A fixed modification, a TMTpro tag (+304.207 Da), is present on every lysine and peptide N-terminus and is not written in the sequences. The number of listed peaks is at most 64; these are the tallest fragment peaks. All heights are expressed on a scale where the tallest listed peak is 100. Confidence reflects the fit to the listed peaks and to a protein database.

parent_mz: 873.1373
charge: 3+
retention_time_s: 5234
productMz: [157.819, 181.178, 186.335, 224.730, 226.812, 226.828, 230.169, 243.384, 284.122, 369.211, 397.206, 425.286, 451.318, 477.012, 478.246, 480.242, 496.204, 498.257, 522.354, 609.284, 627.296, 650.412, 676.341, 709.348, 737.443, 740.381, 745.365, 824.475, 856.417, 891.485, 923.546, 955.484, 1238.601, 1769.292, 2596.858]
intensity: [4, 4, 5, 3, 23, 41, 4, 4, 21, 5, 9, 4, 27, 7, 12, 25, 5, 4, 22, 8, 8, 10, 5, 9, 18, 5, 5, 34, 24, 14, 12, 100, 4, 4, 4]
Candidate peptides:
1) M[+15.9949]GAEFVPADLTELVSSQAK [very strong, 99%]
Elemental formula: C103[13C]14H191N23[15N]4O37S | Monoisotopic mass: 2616.3966 Da | Cleavages seen: 10 of 18 | Neutral mass: 2616.390 Da | Stretches of unproven order: M1-E4, P7-D9, L10-L13
Identified fragments: {"451.32": "y1+", "522.35": "y2+", "650.41": "y3+", "737.44": "y4+", "824.48": "y5+", "923.55": "y6+", "709.35": "b4+", "856.42": "b5+", "955.48": "b6+", "1238.60": "b9+", "891.49": "b6-CH4SO+", "284.12": "internal PAD", "397.21": "internal PADL", "498.26": "internal PADLT", "627.30": "internal PADLTE"}

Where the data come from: The protease here was trypsin. The spectra were recorded on Orbitrap Fusion Lumos.